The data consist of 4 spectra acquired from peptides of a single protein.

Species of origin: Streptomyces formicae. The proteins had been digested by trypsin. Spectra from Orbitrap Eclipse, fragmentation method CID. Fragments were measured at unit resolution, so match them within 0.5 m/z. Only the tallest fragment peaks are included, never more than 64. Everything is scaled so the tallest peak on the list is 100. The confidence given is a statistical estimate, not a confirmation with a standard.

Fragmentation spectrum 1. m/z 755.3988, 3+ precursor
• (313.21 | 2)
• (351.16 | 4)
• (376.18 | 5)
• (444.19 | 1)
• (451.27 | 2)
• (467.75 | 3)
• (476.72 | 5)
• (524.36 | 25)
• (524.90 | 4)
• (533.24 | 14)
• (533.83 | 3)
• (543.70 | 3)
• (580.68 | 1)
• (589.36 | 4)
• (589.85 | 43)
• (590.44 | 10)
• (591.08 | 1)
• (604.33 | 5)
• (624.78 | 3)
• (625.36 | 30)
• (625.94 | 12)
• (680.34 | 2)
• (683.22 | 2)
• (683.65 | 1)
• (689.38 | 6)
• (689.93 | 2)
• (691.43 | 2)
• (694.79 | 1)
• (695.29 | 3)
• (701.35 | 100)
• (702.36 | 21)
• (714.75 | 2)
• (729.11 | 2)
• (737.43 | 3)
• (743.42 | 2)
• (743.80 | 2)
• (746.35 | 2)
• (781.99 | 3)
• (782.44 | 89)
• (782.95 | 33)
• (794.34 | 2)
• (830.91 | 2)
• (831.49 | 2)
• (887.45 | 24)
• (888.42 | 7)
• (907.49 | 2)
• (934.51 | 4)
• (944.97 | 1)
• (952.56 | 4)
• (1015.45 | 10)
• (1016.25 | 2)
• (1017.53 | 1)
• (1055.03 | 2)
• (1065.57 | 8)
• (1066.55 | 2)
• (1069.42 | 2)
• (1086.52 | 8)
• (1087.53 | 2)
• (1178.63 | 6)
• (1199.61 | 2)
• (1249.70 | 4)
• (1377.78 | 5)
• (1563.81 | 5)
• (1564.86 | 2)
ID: (+304.21)-FGGEVGTLIAQWPPMGSGR
Certainty: very strong
Peak assignments: 376.18 is y(4), 604.33 is y(6), 701.35 is y(7), 351.16 is y(7)++, 887.45 is y(8), 1015.45 is y(9), 1086.52 is y(10), 543.70 is y(10)++, 1199.61 is y(11), 695.29 is b(4), 794.34 is b(5), 952.56 is b(7), 1065.57 is b(8), 533.24 is b(8)++, 1178.63 is b(9), 589.85 is b(9)++, 1249.70 is b(10), 625.36 is b(10)++, 1377.78 is b(11), 689.38 is b(11)++, 1563.81 is b(12), 782.44 is b(12)++, 830.91 is b(13)++, 934.51 is b(7)-H2O, 702.36 is y(7) 13C, 888.42 is y(8) 13C, 1066.55 is b(8) 13C, 1087.53 is y(10) 13C, 1564.86 is b(12) 13C

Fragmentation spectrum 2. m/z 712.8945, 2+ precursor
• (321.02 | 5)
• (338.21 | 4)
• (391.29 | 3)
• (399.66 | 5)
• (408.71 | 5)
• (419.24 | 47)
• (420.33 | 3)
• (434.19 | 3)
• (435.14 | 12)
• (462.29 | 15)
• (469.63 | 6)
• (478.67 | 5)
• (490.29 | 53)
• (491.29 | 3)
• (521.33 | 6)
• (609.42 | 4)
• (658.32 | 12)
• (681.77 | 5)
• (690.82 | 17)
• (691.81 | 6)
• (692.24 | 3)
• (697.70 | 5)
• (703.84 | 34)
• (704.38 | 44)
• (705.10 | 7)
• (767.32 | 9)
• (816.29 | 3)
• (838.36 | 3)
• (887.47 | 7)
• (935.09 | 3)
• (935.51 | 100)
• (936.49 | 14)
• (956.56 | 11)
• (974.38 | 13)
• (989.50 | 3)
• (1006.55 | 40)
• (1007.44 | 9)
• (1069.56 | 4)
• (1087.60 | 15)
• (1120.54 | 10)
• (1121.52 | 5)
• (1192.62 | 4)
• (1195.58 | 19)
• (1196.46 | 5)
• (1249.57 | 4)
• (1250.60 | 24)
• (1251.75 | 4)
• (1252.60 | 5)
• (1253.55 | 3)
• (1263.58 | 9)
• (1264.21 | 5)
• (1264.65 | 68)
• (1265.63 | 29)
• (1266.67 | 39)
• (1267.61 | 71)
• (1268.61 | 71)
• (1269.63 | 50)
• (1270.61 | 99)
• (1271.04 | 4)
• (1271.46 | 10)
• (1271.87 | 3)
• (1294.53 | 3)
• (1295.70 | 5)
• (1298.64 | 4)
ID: (+304.21)-NAPAGTASLYR
Certainty: very strong
Peak assignments: 338.21 is y(2), 609.42 is y(5), 767.32 is y(7), 838.36 is y(8), 935.51 is y(9), 1006.55 is y(10), 419.24 is b(1), 490.29 is b(2), 658.32 is b(4), 887.47 is b(7), 974.38 is b(8), 1087.60 is b(9), 1250.60 is b(10), 434.19 is y(3)-NH3, 521.33 is y(4)-NH3, 989.50 is y(10)-NH3, 956.56 is b(8)-H2O, 1069.56 is b(9)-H2O, 391.29 is a(1), 462.29 is a(2), 703.84 is p-H2O++, 420.33 is b(1) 13C, 491.29 is b(2) 13C, 936.49 is y(9) 13C, 1007.44 is y(10) 13C, 1251.75 is b(10) 13C

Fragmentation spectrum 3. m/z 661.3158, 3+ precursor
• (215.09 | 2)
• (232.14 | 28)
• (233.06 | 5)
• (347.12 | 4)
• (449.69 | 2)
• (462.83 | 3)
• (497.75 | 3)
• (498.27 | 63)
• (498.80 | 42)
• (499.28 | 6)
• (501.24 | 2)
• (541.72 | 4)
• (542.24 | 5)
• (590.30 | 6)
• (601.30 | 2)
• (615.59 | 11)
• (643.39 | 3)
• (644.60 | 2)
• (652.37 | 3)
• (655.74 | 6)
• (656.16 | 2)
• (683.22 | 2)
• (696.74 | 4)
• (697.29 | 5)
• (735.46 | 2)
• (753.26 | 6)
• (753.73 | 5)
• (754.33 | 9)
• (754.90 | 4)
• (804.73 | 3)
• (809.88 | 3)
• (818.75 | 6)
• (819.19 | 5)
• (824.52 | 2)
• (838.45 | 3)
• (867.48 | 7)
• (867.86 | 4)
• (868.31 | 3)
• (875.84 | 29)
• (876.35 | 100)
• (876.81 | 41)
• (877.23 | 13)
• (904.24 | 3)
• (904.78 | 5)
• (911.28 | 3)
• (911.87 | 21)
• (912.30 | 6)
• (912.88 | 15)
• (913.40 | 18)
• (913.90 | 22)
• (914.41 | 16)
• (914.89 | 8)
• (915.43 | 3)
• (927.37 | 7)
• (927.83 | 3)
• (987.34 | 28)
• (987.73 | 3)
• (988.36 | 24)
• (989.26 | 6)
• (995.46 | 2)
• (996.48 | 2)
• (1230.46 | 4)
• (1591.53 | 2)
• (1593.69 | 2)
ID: (+304.21)-RGYAAGDSFYNEDGR
Certainty: very strong
Peak assignments: 232.14 is y(2), 347.12 is y(3), 590.30 is y(5), 753.26 is y(6), 987.34 is y(8), 1230.46 is y(11), 995.46 is b(7), 498.27 is b(7)++, 541.72 is b(8)++, 696.74 is b(10)++, 754.33 is b(11)++, 876.35 is b(13)++, 215.09 is y(2)-NH3, 501.24 is b(2)-NH3, 615.59 is b(9)++ or y(11)++

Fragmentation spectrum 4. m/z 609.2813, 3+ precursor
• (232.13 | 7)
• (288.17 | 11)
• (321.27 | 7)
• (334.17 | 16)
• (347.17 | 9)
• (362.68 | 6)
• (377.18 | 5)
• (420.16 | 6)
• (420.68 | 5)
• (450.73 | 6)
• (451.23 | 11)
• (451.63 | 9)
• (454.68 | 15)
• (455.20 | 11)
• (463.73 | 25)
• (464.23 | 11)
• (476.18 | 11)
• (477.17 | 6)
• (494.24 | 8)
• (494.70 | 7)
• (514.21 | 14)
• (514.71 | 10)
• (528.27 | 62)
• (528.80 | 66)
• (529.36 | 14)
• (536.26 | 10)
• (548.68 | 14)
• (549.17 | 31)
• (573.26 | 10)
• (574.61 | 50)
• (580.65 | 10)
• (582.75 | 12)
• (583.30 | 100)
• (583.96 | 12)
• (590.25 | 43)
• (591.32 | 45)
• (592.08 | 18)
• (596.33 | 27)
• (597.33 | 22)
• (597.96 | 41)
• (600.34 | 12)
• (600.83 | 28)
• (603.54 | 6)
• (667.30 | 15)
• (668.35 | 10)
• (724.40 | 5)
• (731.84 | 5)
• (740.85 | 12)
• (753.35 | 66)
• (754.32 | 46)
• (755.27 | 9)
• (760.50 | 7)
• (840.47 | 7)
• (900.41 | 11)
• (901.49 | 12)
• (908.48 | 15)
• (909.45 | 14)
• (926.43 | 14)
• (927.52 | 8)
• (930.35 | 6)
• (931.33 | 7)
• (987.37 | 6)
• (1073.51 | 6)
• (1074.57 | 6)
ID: (+304.21)-GYAAGDSFYNEDGR
Certainty: very strong
Peak assignments: 232.13 is y(2), 347.17 is y(3), 476.18 is y(4), 590.25 is y(5), 753.35 is y(6), 377.18 is y(6)++, 900.41 is y(7), 450.73 is y(7)++, 987.37 is y(8), 494.24 is y(8)++, 580.65 is y(10)++, 596.33 is b(3), 724.40 is b(5), 420.16 is b(6)++, 926.43 is b(7), 463.73 is b(7)++, 1073.51 is b(8), 573.26 is y(5)-NH3, 908.48 is b(7)-H2O, 454.68 is b(7)-H2O++, 528.27 is b(8)-H2O++, 334.17 is a(1) or b(4)++, 927.52 is b(7) 13C

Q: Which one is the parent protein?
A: Neprosin PEP catalytic domain-containing protein (KY5_7519, A0A291QLY1).

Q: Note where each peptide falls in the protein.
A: NAPAGTASLYR (124-134), RGYAAGDSFYNEDGR (248-262), GYAAGDSFYNEDGR (249-262), FGGEVGTLIAQWPPMGSGR (332-350).

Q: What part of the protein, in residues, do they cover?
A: 45 of the 416 residues, or 11%.